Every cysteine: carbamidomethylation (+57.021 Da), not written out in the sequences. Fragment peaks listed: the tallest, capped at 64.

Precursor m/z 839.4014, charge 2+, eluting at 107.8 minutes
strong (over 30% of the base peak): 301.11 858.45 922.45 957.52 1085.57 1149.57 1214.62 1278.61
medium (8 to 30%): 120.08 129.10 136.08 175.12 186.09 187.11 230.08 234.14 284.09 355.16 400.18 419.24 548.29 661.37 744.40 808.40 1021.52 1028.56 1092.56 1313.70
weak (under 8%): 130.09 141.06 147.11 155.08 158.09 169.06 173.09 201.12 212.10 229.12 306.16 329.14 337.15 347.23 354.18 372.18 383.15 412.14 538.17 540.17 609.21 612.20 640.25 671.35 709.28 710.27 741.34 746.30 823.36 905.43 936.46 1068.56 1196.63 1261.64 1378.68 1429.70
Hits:
- ANDVEGAVNM[Oxidation]LELMR (99%)
Matched intensity: 77% | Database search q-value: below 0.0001 | Residues the ladder does not order: A1-N2
Peak identities: y1 +R at 175.12, y2 +M at 306.16, y3 +L at 419.24, y4 +E at 548.29, y5 +L at 661.37, y6 +M[Oxidation] at 808.40, y7 +N at 922.45, y8 +V at 1021.52, y9 +A at 1092.56, y10 +G at 1149.57, y11 +E at 1278.61, b2 +AN at 186.09, b3 +D at 301.11, b4 +V at 400.18, y6-CH4SO at 744.40, y7-CH4SO at 858.45, y8-CH4SO at 957.52, y9-CH4SO at 1028.56, y10-CH4SO at 1085.57, y11-CH4SO at 1214.62, b2-NH3 at 169.06, b3-NH3 at 284.09, b4-NH3 at 383.15, b7-NH3 at 640.25, a2 at 158.09, a4 at 372.18, VE-CO internal at 201.12, VE internal at 229.12, ND internal at 230.08, NDV internal at 329.14

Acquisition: Taxon: Mytilus edulis. Digestive gland mitochondria; Pro-Q Diamond phosphoprotein enrichment; short SDS-PAGE, in-gel reduction, alkylation, trypsin digestion, StageTip cleanup; nano-LC reversed phase ESI-MS/MS on Q Exactive Plus, label-free. Sample conditions: material: digestive gland mitochondria; extract: phosphoprotein enrichment; treatment: normoxic control. Proteins were proteolysed with trypsin.